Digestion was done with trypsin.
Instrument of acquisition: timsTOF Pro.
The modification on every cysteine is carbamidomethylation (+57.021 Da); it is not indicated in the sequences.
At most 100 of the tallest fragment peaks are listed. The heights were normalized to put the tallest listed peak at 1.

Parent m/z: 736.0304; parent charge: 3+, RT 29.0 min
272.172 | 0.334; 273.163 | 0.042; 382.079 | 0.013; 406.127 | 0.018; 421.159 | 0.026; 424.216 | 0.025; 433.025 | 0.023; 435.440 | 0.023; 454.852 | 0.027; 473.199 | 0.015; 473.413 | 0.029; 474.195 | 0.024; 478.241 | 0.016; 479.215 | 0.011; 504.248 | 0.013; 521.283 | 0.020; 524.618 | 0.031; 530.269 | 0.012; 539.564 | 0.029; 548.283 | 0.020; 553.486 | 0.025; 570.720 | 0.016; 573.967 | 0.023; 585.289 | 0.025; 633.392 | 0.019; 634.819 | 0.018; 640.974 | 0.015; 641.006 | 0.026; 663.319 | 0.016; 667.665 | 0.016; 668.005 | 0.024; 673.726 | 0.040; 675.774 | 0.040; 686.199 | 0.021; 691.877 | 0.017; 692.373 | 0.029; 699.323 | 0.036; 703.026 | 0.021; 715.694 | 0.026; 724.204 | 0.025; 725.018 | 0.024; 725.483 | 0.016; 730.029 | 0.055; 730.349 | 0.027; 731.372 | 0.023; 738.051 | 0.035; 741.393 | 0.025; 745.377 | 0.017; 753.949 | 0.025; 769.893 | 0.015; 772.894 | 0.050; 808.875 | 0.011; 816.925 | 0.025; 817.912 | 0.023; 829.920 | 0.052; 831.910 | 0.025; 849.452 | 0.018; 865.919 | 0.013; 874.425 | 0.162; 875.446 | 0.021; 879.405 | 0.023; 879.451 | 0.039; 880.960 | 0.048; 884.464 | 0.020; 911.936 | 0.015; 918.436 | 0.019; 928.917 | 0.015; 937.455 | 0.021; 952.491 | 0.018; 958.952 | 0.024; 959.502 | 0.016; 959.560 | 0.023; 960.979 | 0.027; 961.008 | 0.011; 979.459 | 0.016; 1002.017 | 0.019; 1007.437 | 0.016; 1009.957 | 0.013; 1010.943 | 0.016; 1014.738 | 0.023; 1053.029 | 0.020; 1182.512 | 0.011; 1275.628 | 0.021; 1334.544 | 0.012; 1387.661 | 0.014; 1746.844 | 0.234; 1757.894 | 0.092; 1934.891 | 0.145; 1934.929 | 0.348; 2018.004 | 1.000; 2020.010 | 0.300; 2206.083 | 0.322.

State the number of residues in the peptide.
Peptide length = 19 residues.

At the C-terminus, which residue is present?
R, that is, arginine.

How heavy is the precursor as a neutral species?
From (m/z − 1.00728) × 3 we get 2205.069 Da.

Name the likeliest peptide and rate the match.
1) TSPYVNYLVGRPDNKDDPR 0.99

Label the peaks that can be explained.
272.172 y(2); 585.289 y(10)^2; 634.819 y(11)^2; 772.894 y(13)^2; 829.920 y(14)^2; 1757.894 y(15); 879.451 y(15)^2; 960.979 y(16)^2; 2018.004 y(17); 1053.029 y(18)^2; 1934.929 b(17); 530.269 b(5)-18; 958.952 b(17)-18^2; 730.029 precursor-18^3; 730.349 precursor-17^3; 2206.083 precursor; 473.199 internal DNKD

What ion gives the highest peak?
You are looking at y(17) at m/z 2018.004, which corresponds to the last 17 residues (PYVNYLVGRPDNKDDPR), charge 1+.

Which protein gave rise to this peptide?
Lipoprotein (CCNA_02747, A0A0H3CD03), residues 223 to 241.

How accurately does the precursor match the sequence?
The mass error is -5.5 ppm, as the calculated m/z is 736.0344.